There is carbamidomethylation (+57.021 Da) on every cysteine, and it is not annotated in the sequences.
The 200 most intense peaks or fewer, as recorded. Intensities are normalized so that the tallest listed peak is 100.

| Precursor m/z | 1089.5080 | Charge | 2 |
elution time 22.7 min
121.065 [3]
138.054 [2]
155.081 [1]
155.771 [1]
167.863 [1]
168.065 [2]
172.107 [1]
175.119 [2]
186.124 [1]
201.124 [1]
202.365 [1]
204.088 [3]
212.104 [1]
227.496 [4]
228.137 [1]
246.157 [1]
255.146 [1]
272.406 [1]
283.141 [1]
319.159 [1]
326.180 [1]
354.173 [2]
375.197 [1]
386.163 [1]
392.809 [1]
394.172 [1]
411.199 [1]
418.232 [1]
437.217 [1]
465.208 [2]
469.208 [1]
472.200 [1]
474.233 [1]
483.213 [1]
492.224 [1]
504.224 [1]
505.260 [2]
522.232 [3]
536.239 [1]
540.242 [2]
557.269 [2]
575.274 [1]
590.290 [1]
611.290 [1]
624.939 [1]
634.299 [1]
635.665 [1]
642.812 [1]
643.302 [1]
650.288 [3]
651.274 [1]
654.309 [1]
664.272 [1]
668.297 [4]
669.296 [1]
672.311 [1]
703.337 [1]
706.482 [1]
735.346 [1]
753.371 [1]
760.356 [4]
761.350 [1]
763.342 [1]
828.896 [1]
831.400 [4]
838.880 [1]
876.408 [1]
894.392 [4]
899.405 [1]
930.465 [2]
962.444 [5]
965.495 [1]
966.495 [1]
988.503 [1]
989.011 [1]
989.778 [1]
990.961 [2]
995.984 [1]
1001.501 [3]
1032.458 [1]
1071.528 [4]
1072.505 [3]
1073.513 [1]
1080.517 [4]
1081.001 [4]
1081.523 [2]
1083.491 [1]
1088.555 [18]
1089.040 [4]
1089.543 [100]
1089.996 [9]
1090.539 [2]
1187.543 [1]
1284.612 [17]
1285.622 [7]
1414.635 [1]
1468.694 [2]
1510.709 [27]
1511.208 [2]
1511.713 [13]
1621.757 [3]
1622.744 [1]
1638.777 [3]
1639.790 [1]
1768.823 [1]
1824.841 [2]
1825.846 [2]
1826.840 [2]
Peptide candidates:
  GPGAAGEQPEPGEAVAGGAAEEAR [99%]
Modifications: none
Molecular formula: C89H140N28O36
Matched intensity: 39%
Bond coverage: 18 of 23
Protein match: Golgi resident protein GCP60 (ACBD3, F1MRE5)
Location: 50-73
Organism: Bos taurus
Measured neutral mass: 2177.001 Da
Residues the ladder does not order: G1-P2, P9-E10, G12-E13, G18-A19, A20-E21
Peak labels:
155.08: b2
175.12: y1
212.10: b3
228.14: internal VAG
246.16: y2
255.15: a4
283.14: b4
326.18: a5
354.17: b5
375.20: y3
411.20: b6
522.23: b7-H2O
540.24: b7
557.27: y5-H2O
575.27: y5
634.30: y14-NH3++
642.81: y14++
650.29: b8-H2O
651.27: b8-NH3
668.30: b8
669.30: b8 isotope
703.34: y7
760.36: y8
831.40: y9
894.39: b10
930.47: y10
1001.50: y11
1080.52: precursor-H2O++
1081.00: precursor-NH3++
1187.54: y13
1284.61: y14
1285.62: y14 isotope
1510.71: y16
1511.71: y16 isotope
1621.76: y17-NH3
1638.78: y17
1639.79: y17 isotope
1824.84: y19
1825.85: y19 isotope
1826.84: y19 2nd isotope

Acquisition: This sample is of Bos taurus origin. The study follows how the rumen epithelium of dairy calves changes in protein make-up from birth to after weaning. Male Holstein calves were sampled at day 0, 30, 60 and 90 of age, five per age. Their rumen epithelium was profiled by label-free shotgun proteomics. The digesting enzyme was trypsin. The spectra come from Q Exactive HF, and fragmentation was by HCD.